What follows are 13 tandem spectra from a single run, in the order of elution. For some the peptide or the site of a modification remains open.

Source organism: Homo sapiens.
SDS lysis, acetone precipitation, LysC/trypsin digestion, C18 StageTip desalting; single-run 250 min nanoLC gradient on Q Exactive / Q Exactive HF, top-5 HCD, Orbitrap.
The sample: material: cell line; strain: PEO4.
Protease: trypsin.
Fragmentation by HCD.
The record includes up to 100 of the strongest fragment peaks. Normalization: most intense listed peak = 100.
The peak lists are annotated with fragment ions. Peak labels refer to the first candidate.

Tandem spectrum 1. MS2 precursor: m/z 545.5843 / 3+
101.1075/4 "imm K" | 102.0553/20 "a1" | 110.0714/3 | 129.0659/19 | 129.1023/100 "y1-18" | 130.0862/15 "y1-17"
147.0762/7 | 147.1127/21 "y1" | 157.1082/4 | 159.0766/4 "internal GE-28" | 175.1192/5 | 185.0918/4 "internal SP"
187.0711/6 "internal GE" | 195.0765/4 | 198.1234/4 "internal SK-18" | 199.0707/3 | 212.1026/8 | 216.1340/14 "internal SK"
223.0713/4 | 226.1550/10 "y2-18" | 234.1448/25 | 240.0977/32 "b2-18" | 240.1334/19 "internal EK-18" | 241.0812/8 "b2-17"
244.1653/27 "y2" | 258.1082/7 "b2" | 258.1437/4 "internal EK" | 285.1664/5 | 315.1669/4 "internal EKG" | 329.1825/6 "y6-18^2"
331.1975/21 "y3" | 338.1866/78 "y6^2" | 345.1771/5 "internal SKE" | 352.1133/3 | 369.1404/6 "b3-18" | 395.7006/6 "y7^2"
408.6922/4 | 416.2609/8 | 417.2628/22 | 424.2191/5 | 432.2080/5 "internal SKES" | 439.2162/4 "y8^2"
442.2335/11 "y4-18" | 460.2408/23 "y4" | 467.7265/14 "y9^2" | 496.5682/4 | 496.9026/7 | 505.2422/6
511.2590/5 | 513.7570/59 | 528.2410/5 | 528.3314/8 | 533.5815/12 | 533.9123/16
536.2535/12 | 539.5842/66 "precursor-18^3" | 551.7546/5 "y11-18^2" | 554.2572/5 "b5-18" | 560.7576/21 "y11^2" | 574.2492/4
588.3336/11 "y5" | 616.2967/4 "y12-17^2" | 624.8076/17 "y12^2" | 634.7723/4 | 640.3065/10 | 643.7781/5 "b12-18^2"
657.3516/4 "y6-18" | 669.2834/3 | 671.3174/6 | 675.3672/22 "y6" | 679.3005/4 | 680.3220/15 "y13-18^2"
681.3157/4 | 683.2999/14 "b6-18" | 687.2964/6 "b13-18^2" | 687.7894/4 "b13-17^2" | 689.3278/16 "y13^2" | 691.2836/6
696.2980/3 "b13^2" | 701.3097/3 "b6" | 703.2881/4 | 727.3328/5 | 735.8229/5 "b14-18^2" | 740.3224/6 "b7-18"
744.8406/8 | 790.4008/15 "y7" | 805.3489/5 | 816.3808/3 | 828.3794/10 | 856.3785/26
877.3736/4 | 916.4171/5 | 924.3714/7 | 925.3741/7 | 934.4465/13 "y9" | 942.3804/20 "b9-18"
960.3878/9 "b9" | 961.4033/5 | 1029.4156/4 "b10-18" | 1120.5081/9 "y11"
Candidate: EQEKGEGSDSKESPK
ID confidence: 0.99
Close rivals: none in contention

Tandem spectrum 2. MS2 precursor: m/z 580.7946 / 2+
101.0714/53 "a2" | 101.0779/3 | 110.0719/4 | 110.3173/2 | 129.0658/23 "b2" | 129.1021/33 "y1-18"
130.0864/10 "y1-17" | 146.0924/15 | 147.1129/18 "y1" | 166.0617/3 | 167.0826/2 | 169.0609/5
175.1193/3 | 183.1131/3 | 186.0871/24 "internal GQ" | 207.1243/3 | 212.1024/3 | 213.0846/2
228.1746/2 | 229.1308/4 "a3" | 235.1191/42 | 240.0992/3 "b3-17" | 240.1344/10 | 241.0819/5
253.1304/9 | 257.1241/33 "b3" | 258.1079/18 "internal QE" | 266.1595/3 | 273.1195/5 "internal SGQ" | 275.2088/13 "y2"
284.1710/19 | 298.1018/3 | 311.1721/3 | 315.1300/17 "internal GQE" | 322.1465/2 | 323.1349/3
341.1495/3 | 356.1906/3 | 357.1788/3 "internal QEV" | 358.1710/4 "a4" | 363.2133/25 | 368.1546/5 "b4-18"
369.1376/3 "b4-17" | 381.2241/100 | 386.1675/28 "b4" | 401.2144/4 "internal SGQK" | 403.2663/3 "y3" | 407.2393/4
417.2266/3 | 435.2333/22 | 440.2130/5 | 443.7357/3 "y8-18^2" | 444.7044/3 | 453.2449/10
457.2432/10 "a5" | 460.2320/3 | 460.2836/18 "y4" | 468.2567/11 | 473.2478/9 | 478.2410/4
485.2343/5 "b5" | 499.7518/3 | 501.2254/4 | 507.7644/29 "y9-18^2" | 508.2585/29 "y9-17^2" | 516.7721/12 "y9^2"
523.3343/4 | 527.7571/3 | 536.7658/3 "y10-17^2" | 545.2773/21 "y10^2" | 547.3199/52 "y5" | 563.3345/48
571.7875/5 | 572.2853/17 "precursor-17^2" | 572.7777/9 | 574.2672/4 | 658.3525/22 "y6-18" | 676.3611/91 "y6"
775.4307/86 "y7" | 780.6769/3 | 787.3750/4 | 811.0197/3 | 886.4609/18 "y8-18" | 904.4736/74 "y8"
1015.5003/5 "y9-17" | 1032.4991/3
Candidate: AGQEVESGQKK
ID confidence: 0.99
Close rivals: none in contention

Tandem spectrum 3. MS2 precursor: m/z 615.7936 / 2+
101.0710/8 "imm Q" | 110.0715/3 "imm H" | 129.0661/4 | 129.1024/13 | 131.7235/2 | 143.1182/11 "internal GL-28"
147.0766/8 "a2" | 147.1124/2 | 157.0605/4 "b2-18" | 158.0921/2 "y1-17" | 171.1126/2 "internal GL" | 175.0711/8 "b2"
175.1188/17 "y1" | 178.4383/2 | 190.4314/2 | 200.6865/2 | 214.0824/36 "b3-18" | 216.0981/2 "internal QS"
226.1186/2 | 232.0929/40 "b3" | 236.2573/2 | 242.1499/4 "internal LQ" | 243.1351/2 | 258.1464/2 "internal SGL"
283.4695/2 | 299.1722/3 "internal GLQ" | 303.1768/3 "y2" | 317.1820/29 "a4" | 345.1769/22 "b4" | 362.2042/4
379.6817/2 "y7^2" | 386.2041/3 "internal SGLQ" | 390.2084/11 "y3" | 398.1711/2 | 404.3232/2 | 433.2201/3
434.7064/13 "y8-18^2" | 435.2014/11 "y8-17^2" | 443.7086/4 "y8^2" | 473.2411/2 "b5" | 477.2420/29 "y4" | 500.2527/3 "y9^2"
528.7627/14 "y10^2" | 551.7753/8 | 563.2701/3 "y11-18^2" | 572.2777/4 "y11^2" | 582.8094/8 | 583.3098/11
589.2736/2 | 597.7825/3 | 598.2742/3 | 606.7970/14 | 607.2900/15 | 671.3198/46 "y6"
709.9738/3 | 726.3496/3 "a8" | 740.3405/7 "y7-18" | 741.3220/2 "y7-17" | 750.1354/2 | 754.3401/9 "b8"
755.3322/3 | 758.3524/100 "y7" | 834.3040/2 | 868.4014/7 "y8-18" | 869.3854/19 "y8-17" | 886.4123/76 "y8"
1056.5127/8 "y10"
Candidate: SSGLQSGHSSQR
ID confidence: 0.99
Close rivals: none in contention

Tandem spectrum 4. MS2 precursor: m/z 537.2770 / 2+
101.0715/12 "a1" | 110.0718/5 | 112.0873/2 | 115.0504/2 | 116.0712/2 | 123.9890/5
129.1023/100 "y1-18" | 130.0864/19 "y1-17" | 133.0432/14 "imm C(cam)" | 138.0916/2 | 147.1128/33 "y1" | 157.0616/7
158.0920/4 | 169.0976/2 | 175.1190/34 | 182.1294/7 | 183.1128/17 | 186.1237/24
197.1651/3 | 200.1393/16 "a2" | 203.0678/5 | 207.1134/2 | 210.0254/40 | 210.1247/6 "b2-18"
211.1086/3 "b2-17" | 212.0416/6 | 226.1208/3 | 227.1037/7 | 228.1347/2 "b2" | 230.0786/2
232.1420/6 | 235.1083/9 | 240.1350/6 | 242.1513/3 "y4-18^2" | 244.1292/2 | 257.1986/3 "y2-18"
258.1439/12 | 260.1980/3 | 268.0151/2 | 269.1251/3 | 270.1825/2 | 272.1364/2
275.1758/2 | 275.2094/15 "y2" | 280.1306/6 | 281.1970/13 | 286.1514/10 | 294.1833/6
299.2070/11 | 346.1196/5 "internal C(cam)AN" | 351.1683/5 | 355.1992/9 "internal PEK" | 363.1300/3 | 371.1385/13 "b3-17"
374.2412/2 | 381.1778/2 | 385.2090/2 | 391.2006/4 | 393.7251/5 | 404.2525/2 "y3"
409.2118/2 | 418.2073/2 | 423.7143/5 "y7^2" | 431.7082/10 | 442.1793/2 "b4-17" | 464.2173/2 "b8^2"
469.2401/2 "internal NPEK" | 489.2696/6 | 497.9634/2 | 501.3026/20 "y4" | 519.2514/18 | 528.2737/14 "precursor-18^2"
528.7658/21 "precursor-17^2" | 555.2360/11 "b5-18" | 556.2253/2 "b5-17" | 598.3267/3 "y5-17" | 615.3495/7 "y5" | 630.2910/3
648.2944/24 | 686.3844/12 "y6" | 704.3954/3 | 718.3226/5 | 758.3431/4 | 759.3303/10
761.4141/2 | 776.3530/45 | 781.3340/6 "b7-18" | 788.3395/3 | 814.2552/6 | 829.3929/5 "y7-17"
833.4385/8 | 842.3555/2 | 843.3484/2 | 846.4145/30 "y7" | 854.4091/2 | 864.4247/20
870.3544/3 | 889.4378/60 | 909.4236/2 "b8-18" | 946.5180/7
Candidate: QVC(cam)ANPEKK
ID confidence: 0.90
Close rivals: none in contention

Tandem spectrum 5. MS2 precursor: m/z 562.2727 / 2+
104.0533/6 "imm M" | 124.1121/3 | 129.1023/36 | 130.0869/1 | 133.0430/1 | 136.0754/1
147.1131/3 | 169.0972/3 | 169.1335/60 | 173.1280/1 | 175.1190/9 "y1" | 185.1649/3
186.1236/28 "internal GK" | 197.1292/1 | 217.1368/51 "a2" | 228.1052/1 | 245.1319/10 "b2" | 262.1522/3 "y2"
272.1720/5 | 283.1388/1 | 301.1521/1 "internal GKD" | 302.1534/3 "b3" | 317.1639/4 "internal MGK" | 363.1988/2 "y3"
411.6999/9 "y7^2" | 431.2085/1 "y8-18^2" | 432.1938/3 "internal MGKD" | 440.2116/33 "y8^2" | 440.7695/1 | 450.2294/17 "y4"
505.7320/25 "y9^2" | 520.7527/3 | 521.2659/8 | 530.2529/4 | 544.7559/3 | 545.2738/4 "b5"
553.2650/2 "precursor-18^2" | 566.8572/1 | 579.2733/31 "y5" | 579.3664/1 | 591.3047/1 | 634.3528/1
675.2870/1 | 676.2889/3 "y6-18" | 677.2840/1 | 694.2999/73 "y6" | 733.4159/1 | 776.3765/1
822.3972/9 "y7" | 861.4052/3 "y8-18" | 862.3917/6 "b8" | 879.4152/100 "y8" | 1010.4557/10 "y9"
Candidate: LMGKDESTSR
ID confidence: 0.99
Close rivals: none in contention

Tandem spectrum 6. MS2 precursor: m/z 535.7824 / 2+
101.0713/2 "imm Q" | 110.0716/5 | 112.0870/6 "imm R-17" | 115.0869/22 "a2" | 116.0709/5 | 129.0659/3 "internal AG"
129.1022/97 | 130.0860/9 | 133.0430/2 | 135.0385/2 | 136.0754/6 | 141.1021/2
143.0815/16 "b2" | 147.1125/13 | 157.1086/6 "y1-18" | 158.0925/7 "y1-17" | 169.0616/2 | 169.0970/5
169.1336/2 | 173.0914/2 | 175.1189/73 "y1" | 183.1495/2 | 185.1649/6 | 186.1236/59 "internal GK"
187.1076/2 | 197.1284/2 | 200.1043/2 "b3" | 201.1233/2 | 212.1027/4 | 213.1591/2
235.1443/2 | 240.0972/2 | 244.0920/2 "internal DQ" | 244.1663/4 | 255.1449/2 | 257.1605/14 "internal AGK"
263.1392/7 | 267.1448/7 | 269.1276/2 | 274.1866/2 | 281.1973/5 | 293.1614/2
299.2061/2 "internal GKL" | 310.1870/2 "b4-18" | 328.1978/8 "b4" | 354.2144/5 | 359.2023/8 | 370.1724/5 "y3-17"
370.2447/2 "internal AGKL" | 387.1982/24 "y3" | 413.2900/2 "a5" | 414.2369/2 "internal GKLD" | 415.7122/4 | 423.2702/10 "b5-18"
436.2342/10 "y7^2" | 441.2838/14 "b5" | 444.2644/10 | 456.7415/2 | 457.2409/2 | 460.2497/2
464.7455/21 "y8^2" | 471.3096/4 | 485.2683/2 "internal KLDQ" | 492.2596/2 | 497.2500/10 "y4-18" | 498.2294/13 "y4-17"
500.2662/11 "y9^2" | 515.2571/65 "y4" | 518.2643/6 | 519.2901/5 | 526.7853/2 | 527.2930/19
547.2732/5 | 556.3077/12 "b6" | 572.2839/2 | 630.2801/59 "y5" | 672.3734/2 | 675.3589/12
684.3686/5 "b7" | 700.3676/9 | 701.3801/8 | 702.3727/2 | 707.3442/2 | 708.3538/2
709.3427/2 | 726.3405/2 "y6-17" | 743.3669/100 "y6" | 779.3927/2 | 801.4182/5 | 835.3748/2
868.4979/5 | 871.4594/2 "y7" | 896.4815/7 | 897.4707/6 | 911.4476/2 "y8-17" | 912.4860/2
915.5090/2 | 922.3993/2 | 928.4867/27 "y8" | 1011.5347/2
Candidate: AAGKLDQPDR
ID confidence: 0.99
Close rivals: none in contention

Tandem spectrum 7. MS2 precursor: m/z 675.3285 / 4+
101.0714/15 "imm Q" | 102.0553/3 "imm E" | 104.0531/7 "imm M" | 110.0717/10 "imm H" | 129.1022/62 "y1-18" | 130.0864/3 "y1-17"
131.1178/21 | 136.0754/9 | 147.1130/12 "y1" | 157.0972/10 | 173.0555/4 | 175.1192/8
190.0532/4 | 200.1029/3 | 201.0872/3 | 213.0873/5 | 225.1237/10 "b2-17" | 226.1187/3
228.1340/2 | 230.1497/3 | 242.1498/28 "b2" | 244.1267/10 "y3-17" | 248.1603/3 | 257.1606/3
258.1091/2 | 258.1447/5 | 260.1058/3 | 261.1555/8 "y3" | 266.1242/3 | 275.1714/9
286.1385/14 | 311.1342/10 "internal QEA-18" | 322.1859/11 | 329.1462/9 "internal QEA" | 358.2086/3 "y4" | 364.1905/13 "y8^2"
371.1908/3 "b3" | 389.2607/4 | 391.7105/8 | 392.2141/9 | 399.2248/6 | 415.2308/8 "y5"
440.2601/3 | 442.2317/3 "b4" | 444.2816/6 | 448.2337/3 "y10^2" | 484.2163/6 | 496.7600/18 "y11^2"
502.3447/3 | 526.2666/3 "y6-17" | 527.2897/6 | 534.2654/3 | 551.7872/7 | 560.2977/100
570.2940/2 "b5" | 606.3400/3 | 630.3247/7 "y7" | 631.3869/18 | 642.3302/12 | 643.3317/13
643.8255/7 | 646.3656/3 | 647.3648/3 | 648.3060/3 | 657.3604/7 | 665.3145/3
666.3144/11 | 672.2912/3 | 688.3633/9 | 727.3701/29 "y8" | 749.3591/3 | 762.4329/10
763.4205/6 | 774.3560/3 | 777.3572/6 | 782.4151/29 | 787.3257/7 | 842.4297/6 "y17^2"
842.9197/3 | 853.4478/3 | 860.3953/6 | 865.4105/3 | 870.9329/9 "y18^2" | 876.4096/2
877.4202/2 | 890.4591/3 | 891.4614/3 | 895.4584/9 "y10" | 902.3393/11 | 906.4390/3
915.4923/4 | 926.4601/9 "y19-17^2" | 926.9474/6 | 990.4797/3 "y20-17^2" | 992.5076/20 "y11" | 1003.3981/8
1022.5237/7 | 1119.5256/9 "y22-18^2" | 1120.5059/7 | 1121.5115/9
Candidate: LQEAQMQQGPEAHKEPPAPSQGPGGK isolated at M+1
ID confidence: 0.80
Close rivals: none in contention

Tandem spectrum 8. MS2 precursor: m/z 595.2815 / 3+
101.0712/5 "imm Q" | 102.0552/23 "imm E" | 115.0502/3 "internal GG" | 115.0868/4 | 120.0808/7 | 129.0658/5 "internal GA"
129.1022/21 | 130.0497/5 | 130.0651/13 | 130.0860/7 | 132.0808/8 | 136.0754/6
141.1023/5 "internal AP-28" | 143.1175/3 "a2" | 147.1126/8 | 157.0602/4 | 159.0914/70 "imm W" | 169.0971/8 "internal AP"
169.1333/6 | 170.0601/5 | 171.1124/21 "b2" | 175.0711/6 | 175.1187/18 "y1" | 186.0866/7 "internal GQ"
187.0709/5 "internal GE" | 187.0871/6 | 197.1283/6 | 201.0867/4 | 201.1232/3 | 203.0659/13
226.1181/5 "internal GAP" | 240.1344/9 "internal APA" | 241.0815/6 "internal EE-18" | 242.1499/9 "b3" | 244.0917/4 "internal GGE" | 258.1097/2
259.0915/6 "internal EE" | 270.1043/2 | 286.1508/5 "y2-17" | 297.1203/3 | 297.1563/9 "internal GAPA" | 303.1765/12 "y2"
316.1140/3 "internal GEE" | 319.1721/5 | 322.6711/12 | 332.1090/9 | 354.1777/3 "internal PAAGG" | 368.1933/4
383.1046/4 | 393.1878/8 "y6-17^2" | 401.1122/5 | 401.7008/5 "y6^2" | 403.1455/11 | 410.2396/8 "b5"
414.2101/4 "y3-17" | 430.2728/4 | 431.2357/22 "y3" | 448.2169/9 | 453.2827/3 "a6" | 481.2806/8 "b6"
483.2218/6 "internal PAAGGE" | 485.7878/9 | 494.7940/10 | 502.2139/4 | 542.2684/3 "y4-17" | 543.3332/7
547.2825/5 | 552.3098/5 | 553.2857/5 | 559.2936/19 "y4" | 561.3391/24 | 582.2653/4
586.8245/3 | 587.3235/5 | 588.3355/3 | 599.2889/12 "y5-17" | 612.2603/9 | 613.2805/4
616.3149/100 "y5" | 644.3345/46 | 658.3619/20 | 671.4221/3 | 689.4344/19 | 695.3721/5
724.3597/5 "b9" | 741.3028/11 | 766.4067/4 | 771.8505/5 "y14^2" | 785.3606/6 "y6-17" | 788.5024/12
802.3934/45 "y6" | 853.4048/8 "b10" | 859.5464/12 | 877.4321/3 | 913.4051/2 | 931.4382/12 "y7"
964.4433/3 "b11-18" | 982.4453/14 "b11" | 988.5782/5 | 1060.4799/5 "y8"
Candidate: LGAPAAGGEEEWGQQQR
ID confidence: 0.99
Close rivals: none in contention

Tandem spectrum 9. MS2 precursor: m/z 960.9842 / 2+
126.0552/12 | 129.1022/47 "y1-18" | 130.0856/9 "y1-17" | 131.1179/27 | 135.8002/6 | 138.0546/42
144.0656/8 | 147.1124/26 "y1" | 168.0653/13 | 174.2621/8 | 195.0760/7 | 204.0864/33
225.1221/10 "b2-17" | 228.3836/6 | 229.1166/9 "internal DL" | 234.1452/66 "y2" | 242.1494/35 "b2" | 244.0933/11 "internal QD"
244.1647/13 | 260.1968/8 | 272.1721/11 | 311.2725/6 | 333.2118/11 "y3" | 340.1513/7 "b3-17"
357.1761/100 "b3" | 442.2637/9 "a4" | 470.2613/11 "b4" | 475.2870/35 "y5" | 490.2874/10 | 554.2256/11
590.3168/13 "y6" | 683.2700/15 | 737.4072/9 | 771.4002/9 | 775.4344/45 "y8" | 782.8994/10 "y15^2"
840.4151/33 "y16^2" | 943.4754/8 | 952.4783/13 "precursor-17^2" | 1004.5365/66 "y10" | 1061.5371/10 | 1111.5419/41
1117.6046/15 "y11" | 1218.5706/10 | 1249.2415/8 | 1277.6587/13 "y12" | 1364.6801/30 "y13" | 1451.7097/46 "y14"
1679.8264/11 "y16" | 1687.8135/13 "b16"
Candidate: LQDLSSC(cam)ITQGKDAAVSK
ID confidence: 0.99
Close rivals: none in contention

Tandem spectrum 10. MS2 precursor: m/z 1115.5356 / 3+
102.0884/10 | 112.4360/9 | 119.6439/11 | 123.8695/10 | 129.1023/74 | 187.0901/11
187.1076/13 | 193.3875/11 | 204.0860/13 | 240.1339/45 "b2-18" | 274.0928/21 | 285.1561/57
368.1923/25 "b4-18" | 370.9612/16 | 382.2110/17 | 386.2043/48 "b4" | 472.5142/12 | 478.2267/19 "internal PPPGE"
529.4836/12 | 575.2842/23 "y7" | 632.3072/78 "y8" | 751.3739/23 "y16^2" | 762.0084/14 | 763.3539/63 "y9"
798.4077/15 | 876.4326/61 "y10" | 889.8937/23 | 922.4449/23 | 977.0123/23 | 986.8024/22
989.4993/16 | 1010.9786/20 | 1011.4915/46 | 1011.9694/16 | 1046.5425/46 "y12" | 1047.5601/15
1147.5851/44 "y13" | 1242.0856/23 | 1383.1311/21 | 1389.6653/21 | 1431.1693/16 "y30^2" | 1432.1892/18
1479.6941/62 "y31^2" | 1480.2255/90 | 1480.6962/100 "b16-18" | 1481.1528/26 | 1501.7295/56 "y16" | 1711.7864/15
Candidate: EKGAPPPGEPGLSHSGSEQPEQTGLLMGGASGGAR isolated at M+1
ID confidence: 0.90
Close rivals: none in contention

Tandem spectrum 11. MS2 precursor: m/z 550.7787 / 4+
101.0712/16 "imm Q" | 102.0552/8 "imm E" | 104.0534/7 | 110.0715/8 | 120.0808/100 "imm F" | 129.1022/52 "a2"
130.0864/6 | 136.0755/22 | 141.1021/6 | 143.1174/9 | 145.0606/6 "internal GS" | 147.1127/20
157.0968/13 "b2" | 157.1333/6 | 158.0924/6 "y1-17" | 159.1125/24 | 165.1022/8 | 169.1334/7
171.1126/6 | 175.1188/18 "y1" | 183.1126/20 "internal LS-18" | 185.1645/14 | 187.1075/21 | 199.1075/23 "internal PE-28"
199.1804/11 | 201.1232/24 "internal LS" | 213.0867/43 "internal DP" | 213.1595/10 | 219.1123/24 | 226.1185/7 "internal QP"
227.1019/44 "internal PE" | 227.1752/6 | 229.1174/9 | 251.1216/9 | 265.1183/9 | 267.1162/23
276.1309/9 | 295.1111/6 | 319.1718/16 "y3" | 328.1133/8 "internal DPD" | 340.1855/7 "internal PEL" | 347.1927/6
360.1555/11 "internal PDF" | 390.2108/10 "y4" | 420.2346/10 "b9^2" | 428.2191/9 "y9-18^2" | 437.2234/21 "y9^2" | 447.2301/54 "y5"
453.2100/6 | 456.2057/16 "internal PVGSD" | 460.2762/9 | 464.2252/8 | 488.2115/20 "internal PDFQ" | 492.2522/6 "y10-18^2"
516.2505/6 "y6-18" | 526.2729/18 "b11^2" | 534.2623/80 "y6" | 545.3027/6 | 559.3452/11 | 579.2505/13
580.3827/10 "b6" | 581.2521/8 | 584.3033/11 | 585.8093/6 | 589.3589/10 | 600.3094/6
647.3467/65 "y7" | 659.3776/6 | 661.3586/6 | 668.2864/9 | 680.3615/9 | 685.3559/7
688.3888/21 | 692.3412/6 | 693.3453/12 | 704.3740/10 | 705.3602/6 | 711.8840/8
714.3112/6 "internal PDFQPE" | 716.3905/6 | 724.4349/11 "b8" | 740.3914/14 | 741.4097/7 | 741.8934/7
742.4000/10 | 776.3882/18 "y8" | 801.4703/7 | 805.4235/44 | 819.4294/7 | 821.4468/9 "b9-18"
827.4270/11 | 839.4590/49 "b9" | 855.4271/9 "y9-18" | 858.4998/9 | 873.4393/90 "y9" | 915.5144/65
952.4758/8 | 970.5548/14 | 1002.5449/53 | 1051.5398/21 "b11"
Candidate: VGVKPVGSDPDFQPELSGAGSR isolated at M+1
ID confidence: 0.85
Close rivals: none in contention

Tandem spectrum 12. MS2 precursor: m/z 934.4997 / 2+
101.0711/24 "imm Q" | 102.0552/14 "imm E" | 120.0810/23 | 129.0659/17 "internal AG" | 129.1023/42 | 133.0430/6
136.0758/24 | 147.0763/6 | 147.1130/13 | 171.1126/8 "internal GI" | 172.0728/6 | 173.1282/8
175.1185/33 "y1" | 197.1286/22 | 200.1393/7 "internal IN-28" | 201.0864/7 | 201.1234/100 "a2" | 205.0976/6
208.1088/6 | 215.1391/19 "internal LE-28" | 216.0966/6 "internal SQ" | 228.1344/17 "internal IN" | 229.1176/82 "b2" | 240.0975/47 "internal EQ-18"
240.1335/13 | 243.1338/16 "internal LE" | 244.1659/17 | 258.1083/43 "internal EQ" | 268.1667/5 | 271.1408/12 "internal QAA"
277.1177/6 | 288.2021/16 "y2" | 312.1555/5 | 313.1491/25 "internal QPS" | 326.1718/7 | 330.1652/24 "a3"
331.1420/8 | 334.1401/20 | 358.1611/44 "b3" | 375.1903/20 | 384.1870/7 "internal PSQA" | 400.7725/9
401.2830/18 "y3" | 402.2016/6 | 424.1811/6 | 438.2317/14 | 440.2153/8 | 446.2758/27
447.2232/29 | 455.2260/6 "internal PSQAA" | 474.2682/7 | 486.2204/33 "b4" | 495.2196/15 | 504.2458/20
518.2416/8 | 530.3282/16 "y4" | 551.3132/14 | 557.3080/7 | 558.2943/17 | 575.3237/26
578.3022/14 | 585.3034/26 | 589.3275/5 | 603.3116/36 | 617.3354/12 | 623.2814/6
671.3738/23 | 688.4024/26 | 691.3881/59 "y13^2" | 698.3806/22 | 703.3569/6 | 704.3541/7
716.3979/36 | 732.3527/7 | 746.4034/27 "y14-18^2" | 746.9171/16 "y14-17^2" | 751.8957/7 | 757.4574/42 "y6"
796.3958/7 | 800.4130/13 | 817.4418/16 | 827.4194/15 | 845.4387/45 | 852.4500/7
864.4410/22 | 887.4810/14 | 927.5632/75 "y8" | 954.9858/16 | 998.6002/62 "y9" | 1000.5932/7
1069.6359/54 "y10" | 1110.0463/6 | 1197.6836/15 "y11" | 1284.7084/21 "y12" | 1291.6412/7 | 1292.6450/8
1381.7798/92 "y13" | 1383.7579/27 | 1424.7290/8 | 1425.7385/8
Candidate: DLEQPSQAAGINLEIIR isolated at M+1
ID confidence: 0.90
Close rivals: none in contention

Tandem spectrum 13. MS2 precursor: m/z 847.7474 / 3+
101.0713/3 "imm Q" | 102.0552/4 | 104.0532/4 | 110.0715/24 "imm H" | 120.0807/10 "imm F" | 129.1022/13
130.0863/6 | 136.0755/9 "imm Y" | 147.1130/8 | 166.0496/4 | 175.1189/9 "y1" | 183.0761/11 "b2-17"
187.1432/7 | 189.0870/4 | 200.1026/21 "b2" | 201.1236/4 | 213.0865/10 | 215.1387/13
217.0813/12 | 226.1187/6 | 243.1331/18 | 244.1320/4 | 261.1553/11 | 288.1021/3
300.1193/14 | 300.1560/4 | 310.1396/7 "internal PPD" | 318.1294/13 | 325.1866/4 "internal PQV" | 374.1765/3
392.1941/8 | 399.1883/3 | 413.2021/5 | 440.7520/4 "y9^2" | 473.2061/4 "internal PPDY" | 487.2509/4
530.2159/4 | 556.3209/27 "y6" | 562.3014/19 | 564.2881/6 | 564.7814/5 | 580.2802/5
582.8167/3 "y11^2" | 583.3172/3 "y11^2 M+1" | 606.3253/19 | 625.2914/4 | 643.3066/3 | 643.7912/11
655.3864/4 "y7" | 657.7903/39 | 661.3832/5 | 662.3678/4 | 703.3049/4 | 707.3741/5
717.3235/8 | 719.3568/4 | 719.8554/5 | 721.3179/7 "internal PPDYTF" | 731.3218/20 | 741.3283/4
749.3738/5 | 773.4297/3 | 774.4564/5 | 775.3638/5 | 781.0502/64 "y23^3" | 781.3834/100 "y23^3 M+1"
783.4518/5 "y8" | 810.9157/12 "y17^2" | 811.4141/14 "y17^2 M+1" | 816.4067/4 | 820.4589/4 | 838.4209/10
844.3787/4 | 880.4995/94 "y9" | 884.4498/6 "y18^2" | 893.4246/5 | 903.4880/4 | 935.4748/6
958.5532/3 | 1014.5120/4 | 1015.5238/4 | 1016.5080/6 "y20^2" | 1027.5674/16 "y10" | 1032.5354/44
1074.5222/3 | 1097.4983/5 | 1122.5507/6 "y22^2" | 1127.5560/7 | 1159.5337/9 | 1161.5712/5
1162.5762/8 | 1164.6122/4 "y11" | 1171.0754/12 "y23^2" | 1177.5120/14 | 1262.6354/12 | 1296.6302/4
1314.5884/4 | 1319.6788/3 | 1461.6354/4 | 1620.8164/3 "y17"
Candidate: AQPPDYTFPSGSGAHFPQVPGGAVR isolated at M+1
ID confidence: 0.90
Close rivals: none in contention